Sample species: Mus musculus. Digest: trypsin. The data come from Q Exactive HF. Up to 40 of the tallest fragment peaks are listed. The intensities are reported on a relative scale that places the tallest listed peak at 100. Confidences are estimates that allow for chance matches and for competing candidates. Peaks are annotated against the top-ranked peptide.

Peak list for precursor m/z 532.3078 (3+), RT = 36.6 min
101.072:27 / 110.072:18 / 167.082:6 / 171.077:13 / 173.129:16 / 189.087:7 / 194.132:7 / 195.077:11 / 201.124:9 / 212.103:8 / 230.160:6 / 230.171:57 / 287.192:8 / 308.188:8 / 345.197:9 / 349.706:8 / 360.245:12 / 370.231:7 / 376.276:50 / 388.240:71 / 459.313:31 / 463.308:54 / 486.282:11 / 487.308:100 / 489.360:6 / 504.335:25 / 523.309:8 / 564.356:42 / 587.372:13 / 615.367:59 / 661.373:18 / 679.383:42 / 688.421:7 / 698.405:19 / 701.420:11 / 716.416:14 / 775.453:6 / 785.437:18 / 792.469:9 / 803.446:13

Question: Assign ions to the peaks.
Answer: 376.276 -> y1 +K(tmt), 463.308 -> y2 +S, 564.356 -> y3 +T, 679.383 -> y4 +D, 792.469 -> y5 +L, 287.192 -> b1 +(tmt)-G, 388.240 -> b2 +T, 487.308 -> b3 +V, 615.367 -> b4 +Q, 716.416 -> b5 +T, 803.446 -> b6 +S, 661.373 -> y4-H2O, 370.231 -> b2-H2O, 698.405 -> b5-H2O, 785.437 -> b6-H2O, 360.245 -> a2, 459.313 -> a3, 587.372 -> a4, 688.421 -> a5, 775.453 -> a6, 171.077 -> int(TS-H2O), 173.129 -> int(TV-CO), 189.087 -> int(TS), 201.124 -> int(TV), 101.072 -> immonium Q, 230.171 -> whole tag

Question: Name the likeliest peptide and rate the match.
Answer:
* (tmt)-GTVQTSLDTSK(tmt) - 99%

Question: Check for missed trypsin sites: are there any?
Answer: None.

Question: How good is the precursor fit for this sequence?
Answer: A theoretical m/z of 532.3066 puts the error at +2.3 ppm.

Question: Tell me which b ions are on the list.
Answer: b1, b2, b3, b4, b5 and b6.